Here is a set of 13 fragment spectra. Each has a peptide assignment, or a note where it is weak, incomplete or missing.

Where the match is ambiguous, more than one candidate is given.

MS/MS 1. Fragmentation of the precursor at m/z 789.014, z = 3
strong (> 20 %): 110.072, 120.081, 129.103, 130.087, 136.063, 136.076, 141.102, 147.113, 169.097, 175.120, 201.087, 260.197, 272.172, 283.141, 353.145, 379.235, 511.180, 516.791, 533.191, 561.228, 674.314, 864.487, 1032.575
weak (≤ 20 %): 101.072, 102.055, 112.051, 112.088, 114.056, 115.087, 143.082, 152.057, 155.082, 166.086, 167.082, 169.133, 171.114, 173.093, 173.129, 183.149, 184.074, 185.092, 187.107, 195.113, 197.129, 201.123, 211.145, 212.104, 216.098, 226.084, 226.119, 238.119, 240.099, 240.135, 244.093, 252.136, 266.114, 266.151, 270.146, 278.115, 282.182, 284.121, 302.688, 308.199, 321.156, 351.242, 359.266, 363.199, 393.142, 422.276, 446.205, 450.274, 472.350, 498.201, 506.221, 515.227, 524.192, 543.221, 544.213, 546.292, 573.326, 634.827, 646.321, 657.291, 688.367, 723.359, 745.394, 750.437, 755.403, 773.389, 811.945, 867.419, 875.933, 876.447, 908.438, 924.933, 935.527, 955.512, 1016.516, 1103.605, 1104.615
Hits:
1) ASTS(+79.97)PATT(+79.97)NGDVAPANYDLVLK [speculative]
2) ASTS(+79.97)PAT(+79.97)TNGDVAPANYDLVLK [speculative]
3) AS(+79.97)TS(+79.97)PATTNGDVAPANYDLVLK [speculative]
4) AST(+79.97)S(+79.97)PATTNGDVAPANYDLVLK [speculative]
Ion assignments for the first candidate:
129.103  y(1)-H2O
1032.575  y(9)
147.113  y(1)
516.791  y(9)++
136.076  Imm-Y
260.197  y(2)
130.087  y(1)-NH3
864.487  y(7)
935.527  y(8)
472.350  y(4)
750.437  y(6)
1104.615  y(10) isotope
359.266  y(3)
1103.605  y(10)

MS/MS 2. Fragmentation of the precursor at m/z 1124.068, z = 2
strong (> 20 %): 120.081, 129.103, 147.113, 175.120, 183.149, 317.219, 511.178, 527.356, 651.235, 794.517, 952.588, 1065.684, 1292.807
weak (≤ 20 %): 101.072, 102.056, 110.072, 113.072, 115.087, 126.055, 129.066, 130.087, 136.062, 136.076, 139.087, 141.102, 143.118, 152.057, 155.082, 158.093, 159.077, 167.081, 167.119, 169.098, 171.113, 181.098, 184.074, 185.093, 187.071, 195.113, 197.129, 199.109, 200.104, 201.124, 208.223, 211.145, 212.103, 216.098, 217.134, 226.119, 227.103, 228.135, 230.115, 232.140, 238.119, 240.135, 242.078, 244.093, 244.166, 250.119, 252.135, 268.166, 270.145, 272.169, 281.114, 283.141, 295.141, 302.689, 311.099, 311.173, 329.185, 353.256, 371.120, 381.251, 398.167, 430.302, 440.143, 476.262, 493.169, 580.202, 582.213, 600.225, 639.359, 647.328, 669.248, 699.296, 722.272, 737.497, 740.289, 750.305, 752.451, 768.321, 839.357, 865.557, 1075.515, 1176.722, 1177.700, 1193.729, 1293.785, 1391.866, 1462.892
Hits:
1) ASS(+79.97)DGEGTAVVQLSAGPLPLGLK [tentative]
2) ASSDGEGT(+79.97)AVVQLSAGPLPLGLK [tentative]
Ion assignments for the first candidate:
527.356  y(5)
952.588  y(10)
129.103  y(1)-H2O
794.517  y(8)
1292.807  y(13)
317.219  y(3)
147.113  y(1)
1065.684  y(11)
268.166  internal GPL
1193.729  y(12)
226.119  internal AGP
865.557  y(9)
737.497  y(7)
212.103  internal GTA-H2O
381.251  internal LPLG
101.072  Imm-Q
130.087  y(1)-NH3
1391.866  y(14)
1462.892  y(15)
329.185  internal QLS
216.098  internal SAG
311.173  internal QLS-H2O
159.077  b(2)
244.093  internal GEG
102.056  Imm-E
430.302  y(4)
230.115  internal GTA

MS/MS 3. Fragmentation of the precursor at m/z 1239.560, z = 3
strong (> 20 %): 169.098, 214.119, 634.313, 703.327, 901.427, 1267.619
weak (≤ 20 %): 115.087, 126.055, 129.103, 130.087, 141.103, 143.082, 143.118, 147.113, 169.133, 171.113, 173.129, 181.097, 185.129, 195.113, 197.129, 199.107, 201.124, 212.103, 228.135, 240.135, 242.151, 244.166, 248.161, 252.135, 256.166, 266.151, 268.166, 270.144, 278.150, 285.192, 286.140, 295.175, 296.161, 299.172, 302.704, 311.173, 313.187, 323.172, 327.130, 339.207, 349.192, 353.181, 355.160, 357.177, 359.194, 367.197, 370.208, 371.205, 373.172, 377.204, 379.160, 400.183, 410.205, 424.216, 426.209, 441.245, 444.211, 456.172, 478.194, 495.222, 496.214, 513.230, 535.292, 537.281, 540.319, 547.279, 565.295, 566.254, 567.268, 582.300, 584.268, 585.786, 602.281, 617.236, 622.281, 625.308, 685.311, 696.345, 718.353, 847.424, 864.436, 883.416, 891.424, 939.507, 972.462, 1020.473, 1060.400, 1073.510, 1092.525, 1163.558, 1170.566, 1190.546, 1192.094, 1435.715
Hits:
1) SLGDASAPATS(+79.97)PTPDSGS(+79.97)PVIAAAPAPPTAPTPNDETK [tentative]
2) SLGDASAPAT(+79.97)SPTPDSGS(+79.97)PVIAAAPAPPTAPTPNDETK [speculative]
3) SLGDASAPATS(+79.97)PTPDS(+79.97)GSPVIAAAPAPPTAPTPNDETK [speculative]
4) SLGDASAPATSPT(+79.97)PDSGS(+79.97)PVIAAAPAPPTAPTPNDETK [speculative]
Ion assignments for the first candidate:
634.313  y(12)++
214.119  internal AAA
1267.619  y(12)
901.427  y(8)
169.098  internal AP
703.327  y(6)
143.082  internal AA
1435.715  y(14)
367.197  internal APPT
584.268  b(7)-H2O
141.103  internal AP-CO
248.161  y(2)
602.281  b(7)
972.462  y(9)
129.103  y(1)-H2O
1170.566  y(11)
169.133  internal PV-CO
147.113  y(1)
565.295  internal PPTAPT
296.161  internal PTP
197.129  internal PV
240.135  b(3)-H2O
252.135  internal PAT-H2O
171.113  internal LG
513.230  b(6)-H2O
585.786  y(11)++
143.118  internal LG-CO
115.087  internal AA-CO
270.144  internal PAT
625.308  y(12)-H2O++
278.150  internal PTP-H2O
444.211  b(5)
1073.510  y(10)
327.130  internal PND
256.166  internal IAA
373.172  b(4)
286.140  internal LGD
173.129  a(2)
1192.094  y(25)-H3PO4++
185.129  internal IA
311.173  internal AAAP
201.124  b(2)
181.097  internal PT-H2O
359.194  y(3)-H2O
130.087  y(1)-NH3
212.103  internal PN
535.292  internal PAPPTA
456.172  internal PNDE
195.113  internal PP
266.151  internal PAP
355.160  b(4)-H2O
357.177  internal LGDA
199.107  internal PT
718.353  y(14)++
685.311  y(6)-H2O
377.204  y(3)
410.205  internal PTPN
883.416  y(8)-H2O

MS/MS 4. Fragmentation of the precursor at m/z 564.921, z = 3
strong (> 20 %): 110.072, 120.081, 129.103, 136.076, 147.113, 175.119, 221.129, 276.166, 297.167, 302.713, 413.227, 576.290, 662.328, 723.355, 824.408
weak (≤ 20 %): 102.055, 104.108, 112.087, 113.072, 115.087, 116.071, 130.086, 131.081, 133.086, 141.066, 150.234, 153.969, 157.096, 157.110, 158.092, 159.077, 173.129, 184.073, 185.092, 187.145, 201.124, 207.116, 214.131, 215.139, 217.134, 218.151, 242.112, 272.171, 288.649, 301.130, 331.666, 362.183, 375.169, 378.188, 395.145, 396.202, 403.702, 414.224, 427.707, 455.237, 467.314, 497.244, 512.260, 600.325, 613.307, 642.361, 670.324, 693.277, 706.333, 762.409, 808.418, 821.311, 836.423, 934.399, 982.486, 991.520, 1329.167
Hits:
1) RGT(+79.97)GTGTGTTFYHTR [good]
2) RGTGT(+79.97)GTGTTFYHTR [speculative]
Modified residues: phosphorylation on T3; Matched intensity: 63%
Ion assignments for the first candidate:
120.081  Imm-F
110.072  Imm-H
576.290  y(4)
723.355  y(5)
413.227  y(3)
175.119  y(1)
136.076  Imm-Y
824.408  y(6)
276.166  y(2)
297.167  b(3)-H3PO4
214.131  b(2)
159.077  internal GT
455.237  b(5)-H3PO4
301.130  internal YH
207.116  y(3)++
141.066  internal GT-H2O
112.087  Imm-R-NH3
670.324  b(8)-H3PO4
157.110  y(1)-H2O
396.202  y(3)-NH3
395.145  b(3)
982.486  y(8)
288.649  y(4)++
158.092  y(1)-NH3
706.333  y(5)-NH3
362.183  y(5)++
403.702  y(6)-H2O++
613.307  b(7)-H3PO4
512.260  b(6)-H3PO4
693.277  b(7)-H2O
131.081  internal GT-CO

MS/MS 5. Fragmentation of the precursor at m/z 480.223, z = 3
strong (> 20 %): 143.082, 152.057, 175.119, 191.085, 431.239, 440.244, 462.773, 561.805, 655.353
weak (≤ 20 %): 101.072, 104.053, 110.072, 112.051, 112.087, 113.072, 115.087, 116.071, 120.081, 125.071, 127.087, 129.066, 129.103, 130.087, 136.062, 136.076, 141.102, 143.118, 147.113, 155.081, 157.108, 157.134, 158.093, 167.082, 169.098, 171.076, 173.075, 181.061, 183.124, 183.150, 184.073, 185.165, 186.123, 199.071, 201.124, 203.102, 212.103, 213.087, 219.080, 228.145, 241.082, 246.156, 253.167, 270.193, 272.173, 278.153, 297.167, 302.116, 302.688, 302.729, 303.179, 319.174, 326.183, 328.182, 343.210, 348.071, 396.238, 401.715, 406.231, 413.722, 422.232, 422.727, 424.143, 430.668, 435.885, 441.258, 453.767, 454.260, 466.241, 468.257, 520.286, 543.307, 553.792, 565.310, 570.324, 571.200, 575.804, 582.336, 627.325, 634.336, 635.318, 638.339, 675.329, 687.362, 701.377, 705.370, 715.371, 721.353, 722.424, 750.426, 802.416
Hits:
1) SMT(+79.97)DLRPNTPAR [firm]
Modified residues: phosphorylation on T3; Matched intensity: 39%
Ion assignments:
462.773  y(8)++
175.119  y(1)
561.805  y(10)-H3PO4++
191.085  a(2)
655.353  y(6)
104.053  Imm-M
520.286  y(9)++
112.087  Imm-R-NH3
627.325  y(11)-H3PO4++
343.210  y(3)
158.093  y(1)-NH3
326.183  y(3)-NH3
219.080  b(2)
319.174  y(6)-H2O++
406.231  y(7)++
157.108  y(1)-H2O
328.182  y(6)++
454.260  y(8)-NH3++
228.145  y(2)-H2O
453.767  y(8)-H2O++
302.116  b(3)-H3PO4
246.156  y(2)

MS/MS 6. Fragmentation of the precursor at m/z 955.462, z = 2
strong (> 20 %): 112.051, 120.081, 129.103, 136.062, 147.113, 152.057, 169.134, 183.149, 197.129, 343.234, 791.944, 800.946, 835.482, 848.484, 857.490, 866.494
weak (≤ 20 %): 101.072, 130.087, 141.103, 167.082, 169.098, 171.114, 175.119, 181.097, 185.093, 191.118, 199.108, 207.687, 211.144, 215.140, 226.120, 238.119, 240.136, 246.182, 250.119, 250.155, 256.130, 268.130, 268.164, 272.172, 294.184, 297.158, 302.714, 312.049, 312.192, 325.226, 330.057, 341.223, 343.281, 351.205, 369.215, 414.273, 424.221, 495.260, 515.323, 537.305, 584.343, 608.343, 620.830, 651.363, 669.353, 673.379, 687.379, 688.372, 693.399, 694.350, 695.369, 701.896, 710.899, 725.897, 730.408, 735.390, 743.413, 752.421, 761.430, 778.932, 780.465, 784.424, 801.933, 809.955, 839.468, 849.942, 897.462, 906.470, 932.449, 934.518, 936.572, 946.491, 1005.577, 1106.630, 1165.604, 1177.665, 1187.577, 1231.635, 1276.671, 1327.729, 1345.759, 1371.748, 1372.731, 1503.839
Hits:
1) IPTGPAAT(+79.97)SRPVS(+79.97)TAPVK [tentative]
2) IPTGPAATS(+79.97)RPVS(+79.97)TAPVK [tentative]
Ion assignments for the first candidate:
343.234  y(3)
147.113  y(1)
129.103  y(1)-H2O
183.149  a(2)
211.144  b(2)
414.273  y(4)
238.119  internal PTG-H2O
906.470  prec-H3PO4++
130.087  y(1)-NH3
369.215  b(4)
495.260  internal PTGPAA
780.465  y(8)-H3PO4
256.130  internal PTG
325.226  y(3)-H2O
246.182  y(2)
849.942  y(17)-H3PO4++
351.205  b(4)-H2O
608.343  b(7)
297.158  internal GPAA
226.120  internal GPA
240.136  internal PAA
294.184  b(3)-H2O
934.518  b(10)-H3PO4
936.572  y(9)-H3PO4
515.323  y(5)
268.164  internal APV
312.192  b(3)
584.343  y(6)-H3PO4
424.221  internal PTGPA
537.305  b(6)

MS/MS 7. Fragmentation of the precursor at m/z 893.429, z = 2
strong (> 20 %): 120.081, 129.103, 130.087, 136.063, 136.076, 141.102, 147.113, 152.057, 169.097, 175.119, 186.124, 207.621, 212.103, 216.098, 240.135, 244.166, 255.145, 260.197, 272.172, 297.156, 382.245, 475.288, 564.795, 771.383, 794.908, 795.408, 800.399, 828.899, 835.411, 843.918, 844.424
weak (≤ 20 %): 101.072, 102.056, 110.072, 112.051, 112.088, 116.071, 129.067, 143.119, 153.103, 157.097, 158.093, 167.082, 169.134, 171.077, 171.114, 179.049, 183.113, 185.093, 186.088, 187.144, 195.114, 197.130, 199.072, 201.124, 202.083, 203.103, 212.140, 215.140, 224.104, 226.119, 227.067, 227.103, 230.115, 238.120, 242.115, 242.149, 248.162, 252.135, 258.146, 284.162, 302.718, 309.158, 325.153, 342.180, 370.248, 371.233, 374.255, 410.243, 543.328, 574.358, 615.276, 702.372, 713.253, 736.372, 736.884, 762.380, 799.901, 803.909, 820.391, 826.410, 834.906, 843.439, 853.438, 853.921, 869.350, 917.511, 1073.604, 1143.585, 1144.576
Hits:
1) KGS(+79.97)SSADGVTNQVSQLK [speculative]
2) KGSSS(+79.97)ADGVTNQVSQLK [speculative]
3) KGSS(+79.97)SADGVTNQVSQLK [speculative]
Ion assignments for the first candidate:
844.424  prec-H3PO4++
129.103  y(1)-H2O
147.113  y(1)
475.288  y(4)
186.124  b(2)
130.087  y(1)-NH3
240.135  internal GVT-H2O
771.383  b(16)-H3PO4++
260.197  y(2)
169.097  b(2)-NH3
255.145  b(3)-H3PO4
1073.604  y(10)
101.072  Imm-Q
615.276  b(7)-H3PO4
917.511  y(8)
574.358  y(5)
258.146  internal GVT
371.233  y(3)-NH3
869.350  b(9)
713.253  b(7)
370.248  y(3)-H2O
342.180  b(4)-H3PO4

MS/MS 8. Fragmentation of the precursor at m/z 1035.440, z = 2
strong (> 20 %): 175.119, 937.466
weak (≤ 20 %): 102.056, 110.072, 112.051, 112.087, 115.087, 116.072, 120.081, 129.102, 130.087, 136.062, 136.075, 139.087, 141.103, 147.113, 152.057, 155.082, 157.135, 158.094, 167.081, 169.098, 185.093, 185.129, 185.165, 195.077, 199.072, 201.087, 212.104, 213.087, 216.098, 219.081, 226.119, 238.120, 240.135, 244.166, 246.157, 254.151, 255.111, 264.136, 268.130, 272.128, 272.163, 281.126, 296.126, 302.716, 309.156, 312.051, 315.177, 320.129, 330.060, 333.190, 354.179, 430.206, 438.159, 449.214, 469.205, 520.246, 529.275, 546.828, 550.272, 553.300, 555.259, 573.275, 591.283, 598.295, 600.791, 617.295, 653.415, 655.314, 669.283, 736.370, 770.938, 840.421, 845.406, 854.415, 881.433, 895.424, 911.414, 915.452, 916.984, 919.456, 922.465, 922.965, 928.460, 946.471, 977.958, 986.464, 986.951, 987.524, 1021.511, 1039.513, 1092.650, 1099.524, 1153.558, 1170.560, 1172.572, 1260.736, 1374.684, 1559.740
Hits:
1) LASMTSLAGSGSRGS(+79.97)VDS(+79.97)AR [tentative]
2) LASMTSLAGSGS(+79.97)RGSVDS(+79.97)AR [tentative]
3) LASMTSLAGS(+79.97)GSRGSVDS(+79.97)AR [speculative]
Ion assignments for the first candidate:
175.119  y(1)
315.177  y(3)-H3PO4
246.157  y(2)
272.163  b(3)
430.206  y(4)-H3PO4
986.464  prec-H3PO4++
244.166  a(3)
185.129  b(2)
254.151  b(3)-H2O
529.275  y(5)-H3PO4
919.456  b(10)
112.087  Imm-R-NH3
158.094  y(1)-NH3
573.275  b(6)-H2O
1559.740  b(17)-H3PO4
157.135  a(2)
591.283  b(6)

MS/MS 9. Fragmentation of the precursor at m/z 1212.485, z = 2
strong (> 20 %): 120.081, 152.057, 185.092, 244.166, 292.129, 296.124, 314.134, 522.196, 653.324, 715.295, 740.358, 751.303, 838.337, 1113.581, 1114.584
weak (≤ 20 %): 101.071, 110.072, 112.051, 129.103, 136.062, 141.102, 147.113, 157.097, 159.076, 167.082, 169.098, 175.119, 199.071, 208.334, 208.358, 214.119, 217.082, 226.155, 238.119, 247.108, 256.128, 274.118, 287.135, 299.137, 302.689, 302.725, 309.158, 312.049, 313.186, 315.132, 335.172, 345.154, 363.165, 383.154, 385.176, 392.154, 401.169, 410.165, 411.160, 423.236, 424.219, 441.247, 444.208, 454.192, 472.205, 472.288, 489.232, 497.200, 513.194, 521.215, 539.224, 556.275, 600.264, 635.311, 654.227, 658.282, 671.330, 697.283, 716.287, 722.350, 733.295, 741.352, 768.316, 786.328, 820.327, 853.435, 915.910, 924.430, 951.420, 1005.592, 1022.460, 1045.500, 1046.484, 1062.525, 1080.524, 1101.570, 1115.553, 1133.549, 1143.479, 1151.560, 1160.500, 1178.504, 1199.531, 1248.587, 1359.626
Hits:
1) SGFAPSESAQDAS(+79.97)SALSPDQS(+79.97)PK [tentative]
2) SGFAPS(+79.97)ESAQDASSALSPDQS(+79.97)PK [speculative]
3) SGFAPSES(+79.97)AQDASSALSPDQS(+79.97)PK [speculative]
4) SGFAPSESAQDASS(+79.97)ALSPDQS(+79.97)PK [speculative]
Ion assignments for the first candidate:
120.081  Imm-F
292.129  b(3)
751.303  y(6)
653.324  y(6)-H3PO4
244.166  y(2)
740.358  y(7)-H3PO4
838.337  y(7)
296.124  internal PSE-H2O
314.134  internal PSE
185.092  internal PS
522.196  y(4)-NH3
600.264  internal PSESAQ
167.082  internal PS-H2O
363.165  b(4)
401.169  internal PSES
313.186  y(3)-H3PO4
129.103  y(1)-H2O
441.247  y(4)-H3PO4
411.160  y(3)
226.155  y(2)-H2O
169.098  internal AP
521.215  y(4)-H2O
820.327  y(7)-H2O
853.435  y(8)-H3PO4
147.113  y(1)
315.132  internal AQD
238.119  internal APS-H2O
472.205  internal PSESA
157.097  internal PS-CO
335.172  a(4)
141.102  internal AP-CO
539.224  y(4)
951.420  y(8)
101.071  Imm-Q
287.135  internal SAQ
256.128  internal APS
217.082  internal SE
1022.460  y(9)
733.295  y(6)-H2O
556.275  y(5)-H3PO4
159.076  internal SA
274.118  b(3)-H2O
658.282  b(7)-H2O
199.071  internal SE-H2O
345.154  b(4)-H2O
1178.504  y(11)-H3PO4

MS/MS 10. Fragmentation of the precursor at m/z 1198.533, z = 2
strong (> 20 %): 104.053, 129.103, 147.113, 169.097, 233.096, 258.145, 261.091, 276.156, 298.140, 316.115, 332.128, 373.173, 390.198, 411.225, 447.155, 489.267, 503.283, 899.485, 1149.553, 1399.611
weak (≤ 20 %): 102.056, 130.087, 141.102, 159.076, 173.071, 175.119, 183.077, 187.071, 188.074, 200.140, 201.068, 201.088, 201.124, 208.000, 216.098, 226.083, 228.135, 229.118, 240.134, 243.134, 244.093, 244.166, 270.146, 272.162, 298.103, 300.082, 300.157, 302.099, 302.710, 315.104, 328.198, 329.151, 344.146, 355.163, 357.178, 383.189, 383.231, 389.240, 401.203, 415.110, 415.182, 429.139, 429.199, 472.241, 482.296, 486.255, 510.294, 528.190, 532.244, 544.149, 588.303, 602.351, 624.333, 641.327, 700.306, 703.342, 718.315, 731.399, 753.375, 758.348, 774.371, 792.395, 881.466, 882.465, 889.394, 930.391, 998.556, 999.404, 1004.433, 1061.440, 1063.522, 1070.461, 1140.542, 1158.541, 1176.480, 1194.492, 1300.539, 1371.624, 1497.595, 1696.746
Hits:
1) GDSSAGSRPDS(+79.97)ATEVPAELVNEK [tentative]
2) GDSSAGSRPDSAT(+79.97)EVPAELVNEK [tentative]
Ion assignments for the first candidate:
390.198  y(3)
258.145  y(2)-H2O
298.140  internal PAE
899.485  y(8)
276.156  y(2)
147.113  y(1)
129.103  y(1)-H2O
411.225  internal PAEL
1399.611  b(15)-H3PO4
489.267  y(4)
1149.553  prec-H3PO4++
373.173  y(3)-NH3
930.391  b(10)
602.351  y(5)
130.087  y(1)-NH3
718.315  b(8)
1497.595  b(15)
1300.539  b(14)-H3PO4
510.294  internal PAELV
999.404  b(11)-H3PO4
1063.522  y(21)-H3PO4++
882.465  y(8)-NH3
1696.746  b(18)-H3PO4
731.399  y(6)
998.556  y(9)
624.333  internal PAELVN
401.203  internal ATEV
102.056  Imm-E
472.241  y(4)-NH3
881.466  y(8)-H2O
700.306  b(8)-H2O
216.098  internal SAG
1070.461  b(12)-H3PO4

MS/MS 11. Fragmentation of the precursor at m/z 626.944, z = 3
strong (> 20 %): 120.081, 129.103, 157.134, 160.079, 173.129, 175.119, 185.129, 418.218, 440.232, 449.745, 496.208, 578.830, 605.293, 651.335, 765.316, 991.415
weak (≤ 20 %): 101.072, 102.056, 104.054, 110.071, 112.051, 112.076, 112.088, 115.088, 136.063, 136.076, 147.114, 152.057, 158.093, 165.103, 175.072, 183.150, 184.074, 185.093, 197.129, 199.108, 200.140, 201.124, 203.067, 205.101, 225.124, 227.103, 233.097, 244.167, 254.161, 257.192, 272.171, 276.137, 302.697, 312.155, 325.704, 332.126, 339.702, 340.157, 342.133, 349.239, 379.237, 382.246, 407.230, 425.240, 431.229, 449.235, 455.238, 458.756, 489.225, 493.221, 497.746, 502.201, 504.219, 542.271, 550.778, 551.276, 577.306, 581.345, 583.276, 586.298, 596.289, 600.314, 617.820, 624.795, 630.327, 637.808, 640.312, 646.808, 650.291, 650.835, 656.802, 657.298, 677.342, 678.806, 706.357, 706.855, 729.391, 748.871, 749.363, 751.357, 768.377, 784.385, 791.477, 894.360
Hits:
1) (-17.03)-QLSLM(+15.99)SQDHRPTS(+79.97)SGR [tentative]
2) (-17.03)-QLSLM(+15.99)SQDHRPTSS(+79.97)GR [speculative]
3) (-17.03)-QLSLM(+15.99)SQDHRPT(+79.97)SSGR [speculative]
Ion assignments for the first candidate:
440.232  y(8)-H3PO4++
175.119  y(1)
605.293  y(11)-H3PO4++
197.129  a(2)
646.808  b(11)++
101.072  Imm-Q
312.155  b(3)
110.071  Imm-H
678.806  y(12)-H3PO4++
489.225  y(8)++
586.298  y(6)-H3PO4
112.088  Imm-R-NH3
158.093  y(1)-NH3
225.124  b(2)
104.054  Imm-M
407.230  b(4)-H2O
497.746  y(9)-H3PO4++
637.808  b(11)-H2O++
425.240  b(4)

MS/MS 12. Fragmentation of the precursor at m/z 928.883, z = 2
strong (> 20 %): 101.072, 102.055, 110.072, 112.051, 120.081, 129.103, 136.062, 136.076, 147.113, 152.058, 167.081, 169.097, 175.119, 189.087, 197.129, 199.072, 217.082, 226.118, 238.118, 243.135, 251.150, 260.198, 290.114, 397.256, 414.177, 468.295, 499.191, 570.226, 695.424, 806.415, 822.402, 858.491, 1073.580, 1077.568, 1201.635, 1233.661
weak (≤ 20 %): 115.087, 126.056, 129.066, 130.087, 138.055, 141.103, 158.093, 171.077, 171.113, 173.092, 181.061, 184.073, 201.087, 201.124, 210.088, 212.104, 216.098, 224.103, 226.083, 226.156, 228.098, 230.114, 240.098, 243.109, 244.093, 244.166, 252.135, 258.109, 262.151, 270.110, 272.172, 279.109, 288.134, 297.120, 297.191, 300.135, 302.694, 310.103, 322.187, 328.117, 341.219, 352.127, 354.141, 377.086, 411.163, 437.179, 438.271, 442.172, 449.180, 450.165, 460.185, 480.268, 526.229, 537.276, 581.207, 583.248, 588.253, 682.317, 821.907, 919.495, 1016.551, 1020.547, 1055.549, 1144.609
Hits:
1) S(+79.97)GTS(+79.97)YGAGSAYGGIAHLK [speculative]
2) SGT(+79.97)S(+79.97)YGAGSAYGGIAHLK [speculative]
3) S(+79.97)GTSY(+79.97)GAGSAYGGIAHLK [speculative]
4) SGTS(+79.97)Y(+79.97)GAGSAYGGIAHLK [speculative]
Ion assignments for the first candidate:
110.072  Imm-H
129.103  y(1)-H2O
397.256  y(3)
695.424  y(7)
1073.580  y(11)
468.295  y(4)
136.076  Imm-Y
1201.635  y(13)
260.198  y(2)
858.491  y(8)
147.113  y(1)
228.098  b(3)-H3PO4
130.087  y(1)-NH3
1144.609  y(12)
1016.551  y(10)
1055.549  y(11)-H2O

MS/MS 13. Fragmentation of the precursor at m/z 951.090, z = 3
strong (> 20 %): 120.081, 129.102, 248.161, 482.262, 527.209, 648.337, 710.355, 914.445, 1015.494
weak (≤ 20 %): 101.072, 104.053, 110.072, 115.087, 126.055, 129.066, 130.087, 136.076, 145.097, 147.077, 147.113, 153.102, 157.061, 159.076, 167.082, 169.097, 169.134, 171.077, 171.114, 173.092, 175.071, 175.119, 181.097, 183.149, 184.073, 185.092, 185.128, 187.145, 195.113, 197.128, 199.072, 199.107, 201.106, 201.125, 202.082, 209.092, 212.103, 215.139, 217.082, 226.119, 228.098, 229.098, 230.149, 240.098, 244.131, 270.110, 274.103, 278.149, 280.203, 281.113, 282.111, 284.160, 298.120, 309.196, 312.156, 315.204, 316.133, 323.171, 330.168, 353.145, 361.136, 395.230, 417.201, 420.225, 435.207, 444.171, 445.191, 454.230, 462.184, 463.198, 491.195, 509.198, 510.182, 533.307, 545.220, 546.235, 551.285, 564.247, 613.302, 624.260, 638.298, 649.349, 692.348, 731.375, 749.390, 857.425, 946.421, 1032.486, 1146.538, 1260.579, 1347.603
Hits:
1) SSADTT(+79.97)PPPQLDTLSNMTGFPMSFTK [tentative]
2) SSADTTPPPQLDT(+79.97)LSNMTGFPMSFTK [tentative]
3) SSADTTPPPQLDTLS(+79.97)NMTGFPMSFTK [speculative]
Ion assignments for the first candidate:
710.355  y(6)
120.081  Imm-F
1015.494  y(9)
482.262  y(4)
914.445  y(8)
129.102  y(1)-H2O
248.161  y(2)
648.337  internal PPPQLD
217.082  internal DT
147.113  y(1)
361.136  b(4)
228.098  b(3)-H2O
395.230  y(3)
226.119  internal PQ
420.225  internal PPPQ
316.133  internal PMS
175.071  b(2)
462.184  b(5)
312.156  internal LDT-H2O
202.082  internal SN
545.220  b(6)-H3PO4
184.073  internal SN-H2O
857.425  y(7)
157.061  b(2)-H2O
551.285  internal PPQLD
298.120  internal PMS-H2O
104.053  Imm-M
147.077  a(2)
130.087  y(1)-NH3
692.348  y(6)-H2O
323.171  internal PPQ
533.307  internal PPPQL
1146.538  y(10)
444.171  b(5)-H2O
201.125  internal LS
187.145  internal TL-CO
199.072  internal DT-H2O
1347.603  y(12)
454.230  internal PQLD
101.072  Imm-Q
613.302  y(5)
215.139  internal TL
330.168  internal LDT
1260.579  y(11)
197.128  internal TL-H2O
564.247  internal PMSFT
159.076  internal SA
230.149  y(2)-H2O
195.113  internal PP
417.201  internal DTLS
274.103  internal SAD

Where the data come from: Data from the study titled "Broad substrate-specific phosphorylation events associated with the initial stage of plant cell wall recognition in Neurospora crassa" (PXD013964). The biological source of the sample is Neurospora crassa. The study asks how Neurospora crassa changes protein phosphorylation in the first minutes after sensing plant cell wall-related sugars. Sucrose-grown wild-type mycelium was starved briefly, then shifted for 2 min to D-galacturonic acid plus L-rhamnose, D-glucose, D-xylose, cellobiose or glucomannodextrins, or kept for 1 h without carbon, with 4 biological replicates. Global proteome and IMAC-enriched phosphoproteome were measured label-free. Peptides were produced with trypsin as the protease. Instrument for these spectra: Q Exactive.